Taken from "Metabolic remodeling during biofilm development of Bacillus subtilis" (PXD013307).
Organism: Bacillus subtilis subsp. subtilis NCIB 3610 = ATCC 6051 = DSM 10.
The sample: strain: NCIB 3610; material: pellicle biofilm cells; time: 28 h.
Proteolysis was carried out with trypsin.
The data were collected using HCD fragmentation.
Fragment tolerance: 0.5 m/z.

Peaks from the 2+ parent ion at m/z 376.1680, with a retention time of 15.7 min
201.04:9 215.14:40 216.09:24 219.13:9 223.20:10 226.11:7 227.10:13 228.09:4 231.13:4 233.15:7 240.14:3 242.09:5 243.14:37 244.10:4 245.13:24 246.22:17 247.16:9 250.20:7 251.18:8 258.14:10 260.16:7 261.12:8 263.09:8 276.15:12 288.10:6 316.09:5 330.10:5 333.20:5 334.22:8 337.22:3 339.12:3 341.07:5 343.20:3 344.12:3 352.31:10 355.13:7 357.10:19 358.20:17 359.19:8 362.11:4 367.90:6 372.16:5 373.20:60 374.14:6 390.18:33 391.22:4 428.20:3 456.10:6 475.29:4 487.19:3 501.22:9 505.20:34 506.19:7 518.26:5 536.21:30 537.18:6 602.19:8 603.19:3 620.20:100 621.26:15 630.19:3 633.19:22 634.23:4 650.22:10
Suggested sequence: MDDGSVK
Est. probability: 99%
Modifications: none
Elemental formula: C29H50N8O13S
Monoisotopic mass: 750.3218 Da
Mass error: -0.5 ppm
Explained intensity: 37%
Cleavages seen: 4 of 6
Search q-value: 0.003
Taxon: Bacillus subtilis
Neutral mass: 750.321 Da
Order not shown by the fragments: S5-K7
Assignments:
201.04 9 unassigned
215.14 40 unassigned
216.09 24 unassigned
219.13 9 a2
223.20 10 unassigned
226.11 7 unassigned
227.10 13 unassigned
228.09 4 unassigned
231.13 4 unassigned
233.15 7 unassigned
240.14 3 unassigned
242.09 5 unassigned
243.14 37 unassigned
244.10 4 unassigned
245.13 24 unassigned
246.22 17 unassigned
247.16 9 unassigned
250.20 7 unassigned
251.18 8 unassigned
258.14 10 unassigned
260.16 7 unassigned
261.12 8 unassigned
263.09 8 unassigned
276.15 12 unassigned
288.10 6 unassigned
316.09 5 unassigned
330.10 5 unassigned
333.20 5 y3
334.22 8 unassigned
337.22 3 unassigned
339.12 3 unassigned
341.07 5 unassigned
343.20 3 unassigned
344.12 3 b3-H2O
352.31 10 unassigned
355.13 7 unassigned
357.10 19 unassigned
358.20 17 unassigned
359.19 8 unassigned
362.11 4 b3
367.90 6 unassigned
372.16 5 y4-H2O
373.20 60 y4-NH3
374.14 6 y4-NH3 13C
390.18 33 y4
391.22 4 y4 13C
428.20 3 unassigned
456.10 6 unassigned
475.29 4 unassigned
487.19 3 y5-H2O
501.22 9 unassigned
505.20 34 y5
506.19 7 unassigned
518.26 5 unassigned
536.21 30 unassigned
537.18 6 unassigned
602.19 8 y6-H2O
603.19 3 unassigned
620.20 100 y6
621.26 15 y6 13C
630.19 3 unassigned
633.19 22 unassigned
634.23 4 unassigned
650.22 10 unassigned